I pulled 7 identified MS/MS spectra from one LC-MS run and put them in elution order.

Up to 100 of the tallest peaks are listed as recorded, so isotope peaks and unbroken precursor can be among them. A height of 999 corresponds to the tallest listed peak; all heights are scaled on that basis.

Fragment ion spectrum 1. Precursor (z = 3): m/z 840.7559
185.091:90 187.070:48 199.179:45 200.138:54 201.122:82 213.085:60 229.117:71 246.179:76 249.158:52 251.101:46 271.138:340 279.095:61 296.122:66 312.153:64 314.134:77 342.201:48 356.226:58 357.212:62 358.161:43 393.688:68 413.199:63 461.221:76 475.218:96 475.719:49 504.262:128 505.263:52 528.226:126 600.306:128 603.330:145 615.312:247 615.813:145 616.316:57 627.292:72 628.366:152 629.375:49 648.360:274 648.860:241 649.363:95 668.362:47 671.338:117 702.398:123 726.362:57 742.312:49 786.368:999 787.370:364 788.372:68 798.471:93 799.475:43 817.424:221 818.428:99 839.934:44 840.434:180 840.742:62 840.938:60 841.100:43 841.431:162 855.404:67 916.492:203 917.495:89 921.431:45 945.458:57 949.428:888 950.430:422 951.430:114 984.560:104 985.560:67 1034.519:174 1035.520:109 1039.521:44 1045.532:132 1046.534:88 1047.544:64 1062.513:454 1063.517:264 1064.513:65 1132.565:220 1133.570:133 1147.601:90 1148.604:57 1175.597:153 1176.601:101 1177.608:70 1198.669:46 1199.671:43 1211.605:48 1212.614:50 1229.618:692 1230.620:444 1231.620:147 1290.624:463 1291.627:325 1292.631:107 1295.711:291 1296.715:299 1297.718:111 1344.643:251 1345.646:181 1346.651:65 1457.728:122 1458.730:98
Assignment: ARESGVADYILDPSEVDVVEEVK at M+1, 0.99
Identified fragments:
| m/z | ion |
|---|---|
| 185.091 | internal PS |
| 187.070 | internal AD |
| 201.122 | internal LD-CO |
| 213.085 | internal DP |
| 229.117 | internal LD |
| 246.179 | y2 |
| 251.101 | internal DY-CO |
| 279.095 | internal DY |
| 296.122 | internal PSE-H2O |
| 314.134 | internal PSE |
| 342.201 | internal ILD |
| 357.212 | y3-H2O |
| 358.161 | internal VEE |
| 393.688 | b8++ |
| 413.199 | internal LDPS |
| 475.218 | b9++ |
| 475.719 | b9++ isotope |
| 504.262 | y4 |
| 505.263 | internal DYIL |
| 528.226 | internal PSEVD |
| 600.306 | b6 |
| 603.330 | y5 |
| 615.312 | y11++ |
| 615.813 | y11++ isotope |
| 616.316 | y11++ 2nd isotope |
| 627.292 | internal PSEVDV |
| 671.338 | b7 |
| 702.398 | y6 |
| 786.368 | b8 |
| 787.370 | b8 isotope |
| 788.372 | b8 2nd isotope |
| 817.424 | y7 |
| 818.428 | y7 isotope |
| 916.492 | y8 |
| 917.495 | y8 isotope |
| 921.431 | a9 |
| 949.428 | b9 |
| 950.430 | b9 isotope |
| 951.430 | b9 2nd isotope |
| 1034.519 | a10 |
| 1035.520 | a10 isotope |
| 1045.532 | y9 |
| 1046.534 | y9 isotope |
| 1047.544 | y9 2nd isotope |
| 1062.513 | b10 |
| 1063.517 | b10 isotope |
| 1064.513 | b10 2nd isotope |
| 1132.565 | y10 |
| 1133.570 | y10 isotope |
| 1147.601 | a11 |
| 1148.604 | a11 isotope |
| 1175.597 | b11 |
| 1176.601 | b11 isotope |
| 1177.608 | b11 2nd isotope |
| 1211.605 | y11-H2O |
| 1212.614 | y11-H2O isotope |
| 1229.618 | y11 |
| 1230.620 | y11 isotope |
| 1231.620 | y11 2nd isotope |
| 1290.624 | b12 |
| 1291.627 | b12 isotope |
| 1292.631 | b12 2nd isotope |
| 1344.643 | y12 |
| 1345.646 | y12 isotope |
| 1346.651 | y12 2nd isotope |
| 1457.728 | y13 |
| 1458.730 | y13 isotope |

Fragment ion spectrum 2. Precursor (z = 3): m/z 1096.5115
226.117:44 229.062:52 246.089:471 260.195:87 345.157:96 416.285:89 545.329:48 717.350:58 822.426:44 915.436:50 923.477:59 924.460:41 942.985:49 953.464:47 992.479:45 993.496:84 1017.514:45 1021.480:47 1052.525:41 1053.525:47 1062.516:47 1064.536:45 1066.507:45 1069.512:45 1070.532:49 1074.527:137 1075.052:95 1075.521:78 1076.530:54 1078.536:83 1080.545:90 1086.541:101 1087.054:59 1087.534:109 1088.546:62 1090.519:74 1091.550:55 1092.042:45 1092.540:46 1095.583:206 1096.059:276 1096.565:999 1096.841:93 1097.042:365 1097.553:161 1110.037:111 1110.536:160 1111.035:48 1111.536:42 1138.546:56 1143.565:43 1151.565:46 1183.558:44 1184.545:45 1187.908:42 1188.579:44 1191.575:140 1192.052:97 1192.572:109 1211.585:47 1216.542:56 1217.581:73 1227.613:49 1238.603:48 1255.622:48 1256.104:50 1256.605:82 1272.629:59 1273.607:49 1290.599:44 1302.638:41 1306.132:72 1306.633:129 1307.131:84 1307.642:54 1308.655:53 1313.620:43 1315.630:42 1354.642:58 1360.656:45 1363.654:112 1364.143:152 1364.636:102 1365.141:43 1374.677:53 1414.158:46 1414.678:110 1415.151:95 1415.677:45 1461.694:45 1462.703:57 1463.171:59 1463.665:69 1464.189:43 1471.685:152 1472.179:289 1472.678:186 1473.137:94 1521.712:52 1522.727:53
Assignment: MNVDTDTQYAYTRPVAGWMYTNYEGVLK at M+1, 0.98
Identified fragments:
| m/z | ion |
|---|---|
| 229.062 | b2-NH3 |
| 246.089 | b2 |
| 260.195 | y2 |
| 345.157 | b3 |
| 416.285 | y4 |
| 545.329 | y5 |
| 822.426 | y7 |
| 923.477 | y8 |
| 1069.512 | y9-NH3 |
| 1074.527 | y18++ |
| 1086.541 | y9 |
| 1110.037 | y19++ |
| 1110.536 | y19++ isotope |
| 1111.035 | y19++ 2nd isotope |
| 1111.536 | y19++ 3rd isotope |
| 1191.575 | y20++ |
| 1217.581 | y10 |
| 1255.622 | y21++ |
| 1306.132 | y22++ |
| 1306.633 | y22++ isotope |
| 1307.131 | y22++ 2nd isotope |
| 1307.642 | y22++ 3rd isotope |
| 1354.642 | y23-H2O++ |
| 1363.654 | y23++ |
| 1414.158 | y24++ |
| 1463.171 | y25-NH3++ |
| 1463.665 | y25-NH3++ isotope |
| 1471.685 | y25++ |
| 1472.179 | y25++ isotope |
| 1472.678 | y25++ 2nd isotope |

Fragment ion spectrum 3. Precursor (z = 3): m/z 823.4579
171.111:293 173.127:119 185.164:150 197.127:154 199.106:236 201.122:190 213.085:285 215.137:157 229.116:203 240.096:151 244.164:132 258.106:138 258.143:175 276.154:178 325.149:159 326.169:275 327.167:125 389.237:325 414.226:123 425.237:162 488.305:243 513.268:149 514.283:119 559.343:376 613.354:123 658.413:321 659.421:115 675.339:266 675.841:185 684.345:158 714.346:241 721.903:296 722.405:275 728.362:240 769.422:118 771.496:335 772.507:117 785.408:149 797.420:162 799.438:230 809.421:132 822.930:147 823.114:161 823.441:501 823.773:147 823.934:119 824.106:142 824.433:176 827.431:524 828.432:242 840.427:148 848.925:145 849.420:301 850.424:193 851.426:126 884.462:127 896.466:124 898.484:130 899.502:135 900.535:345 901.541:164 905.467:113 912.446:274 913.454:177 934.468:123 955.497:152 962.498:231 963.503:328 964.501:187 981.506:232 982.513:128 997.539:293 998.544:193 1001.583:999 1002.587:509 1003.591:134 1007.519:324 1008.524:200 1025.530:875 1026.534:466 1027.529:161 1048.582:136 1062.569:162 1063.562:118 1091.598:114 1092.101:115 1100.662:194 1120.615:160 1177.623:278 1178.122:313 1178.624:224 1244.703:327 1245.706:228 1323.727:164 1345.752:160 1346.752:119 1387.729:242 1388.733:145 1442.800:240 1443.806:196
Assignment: LDGSAQRVPTPTGSVTELVAVLEK at M+1, 0.90
Identified fragments:
| m/z | ion |
|---|---|
| 171.111 | internal VA |
| 197.127 | internal VP |
| 199.106 | internal PT |
| 201.122 | a2 |
| 229.116 | b2 |
| 258.143 | a3 |
| 276.154 | y2 |
| 389.237 | y3 |
| 414.226 | b8++ |
| 488.305 | y4 |
| 513.268 | b10++ |
| 559.343 | y5 |
| 658.413 | y6 |
| 659.421 | y6 isotope |
| 675.339 | b14-H2O++ |
| 675.841 | b14-H2O++ isotope |
| 684.345 | b14++ |
| 721.903 | y14++ |
| 722.405 | y14++ isotope |
| 728.362 | b7 |
| 771.496 | y7 |
| 799.438 | a8 |
| 809.421 | b8-H2O |
| 823.114 | precursor+++ |
| 827.431 | b8 |
| 828.432 | b8 isotope |
| 848.925 | b17++ |
| 849.420 | b17++ isotope |
| 896.466 | b18-H2O++ |
| 900.535 | y8 |
| 901.541 | y8 isotope |
| 905.467 | b18++ |
| 981.506 | b20-H2O++ |
| 997.539 | a10 |
| 998.544 | a10 isotope |
| 1001.583 | y9 |
| 1002.587 | y9 isotope |
| 1003.591 | y9 2nd isotope |
| 1007.519 | b10-H2O |
| 1008.524 | b10-H2O isotope |
| 1025.530 | b10 |
| 1026.534 | b10 isotope |
| 1027.529 | b10 2nd isotope |
| 1091.598 | y21++ |
| 1092.101 | y21++ isotope |
| 1100.662 | y10 |
| 1177.623 | y23++ |
| 1178.122 | y23++ isotope |
| 1178.624 | y23++ 2nd isotope |
| 1244.703 | y12 |
| 1245.706 | y12 isotope |
| 1345.752 | y13 |
| 1346.752 | y13 isotope |
| 1442.800 | y14 |
| 1443.806 | y14 isotope |

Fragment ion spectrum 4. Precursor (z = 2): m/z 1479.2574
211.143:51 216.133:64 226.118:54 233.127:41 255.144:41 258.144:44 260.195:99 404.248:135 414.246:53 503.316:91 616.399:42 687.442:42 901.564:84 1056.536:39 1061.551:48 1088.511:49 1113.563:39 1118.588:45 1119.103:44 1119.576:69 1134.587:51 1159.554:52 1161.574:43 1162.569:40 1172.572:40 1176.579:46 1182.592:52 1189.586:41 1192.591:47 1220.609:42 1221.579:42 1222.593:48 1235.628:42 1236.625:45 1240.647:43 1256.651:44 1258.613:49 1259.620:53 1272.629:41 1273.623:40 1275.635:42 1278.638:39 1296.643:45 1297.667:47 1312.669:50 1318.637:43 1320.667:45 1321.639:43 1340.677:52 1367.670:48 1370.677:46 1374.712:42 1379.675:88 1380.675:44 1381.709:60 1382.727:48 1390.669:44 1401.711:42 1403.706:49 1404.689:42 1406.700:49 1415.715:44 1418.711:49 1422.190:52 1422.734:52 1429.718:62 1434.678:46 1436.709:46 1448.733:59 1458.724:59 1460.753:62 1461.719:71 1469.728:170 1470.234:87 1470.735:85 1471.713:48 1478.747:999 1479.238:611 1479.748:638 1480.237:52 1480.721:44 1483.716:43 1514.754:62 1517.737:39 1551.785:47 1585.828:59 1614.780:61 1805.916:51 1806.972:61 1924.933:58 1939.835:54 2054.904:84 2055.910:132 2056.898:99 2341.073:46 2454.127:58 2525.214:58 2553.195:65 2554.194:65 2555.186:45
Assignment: VVGWYDNEWGYSN[Deamidated]RLVDLTALVGSKL at M+2, 0.85; else something unlisted, 0.15
Identified fragments:
| m/z | ion |
|---|---|
| 260.195 | y2 |
| 404.248 | y4 |
| 503.316 | y5 |
| 616.399 | y6 |
| 687.442 | y7 |
| 901.564 | y9 |
| 1061.551 | y19++ |
| 1118.588 | y20++ |
| 1296.643 | b23-NH3++ |
| 1370.677 | y24-NH3++ |
| 1403.706 | b25-H2O++ |
| 1469.728 | precursor-NH3++ |
| 1470.234 | precursor-NH3++ isotope |
| 1470.735 | precursor-NH3++ 2nd isotope |
| 1806.972 | y17 |
| 2054.904 | b17 |
| 2055.910 | b17 isotope |
| 2056.898 | b17 2nd isotope |

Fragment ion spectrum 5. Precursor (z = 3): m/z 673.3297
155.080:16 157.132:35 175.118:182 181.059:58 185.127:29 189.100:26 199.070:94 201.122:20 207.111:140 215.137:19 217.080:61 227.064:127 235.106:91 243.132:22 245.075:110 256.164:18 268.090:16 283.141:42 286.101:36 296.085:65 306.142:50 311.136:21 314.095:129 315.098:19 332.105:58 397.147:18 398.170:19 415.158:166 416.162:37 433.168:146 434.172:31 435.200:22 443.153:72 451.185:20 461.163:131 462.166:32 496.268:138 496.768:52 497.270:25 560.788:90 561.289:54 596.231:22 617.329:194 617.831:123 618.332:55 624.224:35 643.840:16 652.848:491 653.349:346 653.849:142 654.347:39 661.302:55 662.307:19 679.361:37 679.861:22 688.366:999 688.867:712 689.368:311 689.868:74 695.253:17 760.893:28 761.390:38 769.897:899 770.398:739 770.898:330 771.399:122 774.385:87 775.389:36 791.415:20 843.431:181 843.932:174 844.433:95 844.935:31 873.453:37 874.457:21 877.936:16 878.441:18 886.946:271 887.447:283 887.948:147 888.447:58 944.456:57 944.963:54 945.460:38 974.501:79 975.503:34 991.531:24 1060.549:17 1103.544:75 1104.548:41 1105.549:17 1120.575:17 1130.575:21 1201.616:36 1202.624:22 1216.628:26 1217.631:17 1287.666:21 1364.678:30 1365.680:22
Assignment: EDSFYAALETVLSRMER at M+1, 0.99
Identified fragments:
| m/z | ion |
|---|---|
| 157.132 | internal AL-CO |
| 175.118 | y1 |
| 185.127 | internal AL |
| 201.122 | internal TV |
| 207.111 | internal SF-CO |
| 215.137 | internal LE-CO |
| 217.080 | a2 |
| 227.064 | b2-H2O |
| 235.106 | internal SF |
| 243.132 | internal LE |
| 245.075 | b2 |
| 256.164 | internal AAL |
| 283.141 | internal FY-CO |
| 306.142 | internal YAA |
| 311.136 | internal FY |
| 314.095 | b3-H2O |
| 315.098 | b3-H2O isotope |
| 332.105 | b3 |
| 398.170 | internal SFY |
| 435.200 | y3 |
| 461.163 | b4-H2O |
| 462.166 | b4-H2O isotope |
| 496.268 | y8++ |
| 496.768 | y8++ isotope |
| 497.270 | y8++ 2nd isotope |
| 560.788 | y9++ |
| 561.289 | y9++ isotope |
| 617.329 | y10++ |
| 617.831 | y10++ isotope |
| 618.332 | y10++ 2nd isotope |
| 624.224 | b5-H2O |
| 643.840 | y11-H2O++ |
| 652.848 | y11++ |
| 653.349 | y11++ isotope |
| 653.849 | y11++ 2nd isotope |
| 654.347 | y11++ 3rd isotope |
| 661.302 | y5-NH3 |
| 662.307 | y5-NH3 isotope |
| 679.361 | y12-H2O++ |
| 679.861 | y12-H2O++ isotope |
| 688.366 | y12++ |
| 688.867 | y12++ isotope |
| 689.368 | y12++ 2nd isotope |
| 689.868 | y12++ 3rd isotope |
| 760.893 | y13-H2O++ |
| 761.390 | y13-NH3++ |
| 769.897 | y13++ |
| 770.398 | y13++ isotope |
| 770.898 | y13++ 2nd isotope |
| 771.399 | y13++ 3rd isotope |
| 774.385 | y6-NH3 |
| 775.389 | y6-NH3 isotope |
| 791.415 | y6 |
| 843.431 | y14++ |
| 843.932 | y14++ isotope |
| 844.433 | y14++ 2nd isotope |
| 844.935 | y14++ 3rd isotope |
| 873.453 | y7-NH3 |
| 874.457 | y7-NH3 isotope |
| 877.936 | y15-H2O++ |
| 878.441 | y15-H2O++ isotope |
| 886.946 | y15++ |
| 887.447 | y15++ isotope |
| 887.948 | y15++ 2nd isotope |
| 888.447 | y15++ 3rd isotope |
| 944.456 | y16++ |
| 944.963 | y16++ isotope |
| 945.460 | y16++ 2nd isotope |
| 974.501 | y8-NH3 |
| 975.503 | y8-NH3 isotope |
| 991.531 | y8 |
| 1103.544 | y9-NH3 |
| 1104.548 | y9-NH3 isotope |
| 1105.549 | y9-NH3 2nd isotope |
| 1120.575 | y9 |
| 1216.628 | y10-NH3 |
| 1217.631 | y10-NH3 isotope |
| 1287.666 | y11-NH3 |

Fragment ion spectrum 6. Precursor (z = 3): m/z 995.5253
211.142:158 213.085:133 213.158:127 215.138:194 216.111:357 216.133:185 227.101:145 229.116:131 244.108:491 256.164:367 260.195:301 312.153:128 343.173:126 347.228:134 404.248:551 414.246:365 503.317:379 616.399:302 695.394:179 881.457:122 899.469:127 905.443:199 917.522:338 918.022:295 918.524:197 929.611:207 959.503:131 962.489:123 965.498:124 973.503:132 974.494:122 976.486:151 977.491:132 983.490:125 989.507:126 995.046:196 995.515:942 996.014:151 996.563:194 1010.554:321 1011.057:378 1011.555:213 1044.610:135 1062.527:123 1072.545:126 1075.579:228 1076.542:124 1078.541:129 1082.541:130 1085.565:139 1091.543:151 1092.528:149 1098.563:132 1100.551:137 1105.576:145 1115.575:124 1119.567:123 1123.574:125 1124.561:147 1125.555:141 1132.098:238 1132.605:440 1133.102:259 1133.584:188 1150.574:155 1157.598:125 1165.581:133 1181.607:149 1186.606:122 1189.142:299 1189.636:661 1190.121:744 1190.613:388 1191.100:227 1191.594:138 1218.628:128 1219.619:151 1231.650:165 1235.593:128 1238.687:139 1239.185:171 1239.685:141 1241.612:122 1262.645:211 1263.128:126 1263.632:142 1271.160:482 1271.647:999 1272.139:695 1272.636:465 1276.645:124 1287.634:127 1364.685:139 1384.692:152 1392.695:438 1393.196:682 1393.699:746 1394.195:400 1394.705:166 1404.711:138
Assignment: VVGWYDNEWGYSNRLVDLTVLVGSKL at M+2, 0.85; else something unlisted, 0.15
Identified fragments:
| m/z | ion |
|---|---|
| 256.164 | b3 |
| 260.195 | y2 |
| 343.173 | internal VGW |
| 347.228 | y3 |
| 404.248 | y4 |
| 503.317 | y5 |
| 616.399 | y6 |
| 917.522 | y17++ |
| 918.022 | y17++ isotope |
| 918.524 | y17++ 2nd isotope |
| 1010.554 | y18++ |
| 1011.057 | y18++ isotope |
| 1011.555 | y18++ 2nd isotope |
| 1044.610 | y10 |
| 1123.574 | y20-NH3++ |
| 1132.098 | y20++ |
| 1132.605 | y20++ isotope |
| 1133.102 | y20++ 2nd isotope |
| 1262.645 | y22-NH3++ |
| 1271.160 | y22++ |
| 1392.695 | y24++ |
| 1393.196 | y24++ isotope |
| 1393.699 | y24++ 2nd isotope |
| 1394.195 | y24++ 3rd isotope |

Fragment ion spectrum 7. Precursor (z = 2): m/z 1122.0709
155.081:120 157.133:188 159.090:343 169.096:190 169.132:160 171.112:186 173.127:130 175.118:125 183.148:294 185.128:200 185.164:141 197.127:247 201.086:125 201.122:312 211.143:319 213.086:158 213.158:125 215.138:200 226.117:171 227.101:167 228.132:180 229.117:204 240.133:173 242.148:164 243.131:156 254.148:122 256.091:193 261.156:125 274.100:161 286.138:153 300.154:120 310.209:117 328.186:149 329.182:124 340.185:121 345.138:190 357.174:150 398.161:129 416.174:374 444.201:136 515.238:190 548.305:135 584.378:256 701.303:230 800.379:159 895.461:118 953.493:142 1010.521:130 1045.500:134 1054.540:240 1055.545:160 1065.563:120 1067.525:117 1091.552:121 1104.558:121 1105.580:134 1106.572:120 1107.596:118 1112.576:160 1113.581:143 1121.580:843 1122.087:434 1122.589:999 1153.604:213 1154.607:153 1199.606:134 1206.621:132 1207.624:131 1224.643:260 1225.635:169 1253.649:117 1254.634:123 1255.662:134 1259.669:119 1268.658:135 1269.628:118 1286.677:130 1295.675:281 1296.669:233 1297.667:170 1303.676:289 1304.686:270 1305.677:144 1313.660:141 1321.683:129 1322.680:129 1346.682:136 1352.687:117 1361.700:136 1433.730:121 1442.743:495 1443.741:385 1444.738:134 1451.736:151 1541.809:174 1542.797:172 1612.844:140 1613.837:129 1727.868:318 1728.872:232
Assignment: DSAAAVDAVFAAVTEYLSKGEK at M+1, 0.99
Identified fragments:
| m/z | ion |
|---|---|
| 242.148 | internal AAV |
| 256.091 | b3-H2O |
| 274.100 | b3 |
| 286.138 | internal AVD |
| 345.138 | b4 |
| 357.174 | internal AAVD |
| 398.161 | b5-H2O |
| 416.174 | b5 |
| 515.238 | b6 |
| 548.305 | y5 |
| 701.303 | b8 |
| 800.379 | b9 |
| 953.493 | y8 |
| 1054.540 | y9 |
| 1055.545 | y9 isotope |
| 1153.604 | y10 |
| 1154.607 | y10 isotope |
| 1206.621 | y11-H2O |
| 1207.624 | y11-H2O isotope |
| 1224.643 | y11 |
| 1295.675 | y12 |
| 1296.669 | y12 isotope |
| 1297.667 | y12 2nd isotope |
| 1442.743 | y13 |
| 1443.741 | y13 isotope |
| 1444.738 | y13 2nd isotope |
| 1541.809 | y14 |
| 1612.844 | y15 |
| 1613.837 | y15 isotope |
| 1727.868 | y16 |
| 1728.872 | y16 isotope |

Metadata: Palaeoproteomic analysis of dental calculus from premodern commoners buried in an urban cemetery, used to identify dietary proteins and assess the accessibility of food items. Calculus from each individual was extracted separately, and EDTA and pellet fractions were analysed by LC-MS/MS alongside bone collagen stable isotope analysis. Calculus (<10 mg) decalcified with EDTA (Tryps-IN protocol); EDTA supernatant and washed pellet fractions digested with trypsin and Lys-C, C18 StageTip cleanup; LC-MS/MS on Orbitrap Q Exactive Plus. Experimental condition: organism: Homo sapiens; material: dental calculus (archaeological). For digestion, trypsin was used. Fragmentation by HCD; spectra measured on Q Exactive Plus.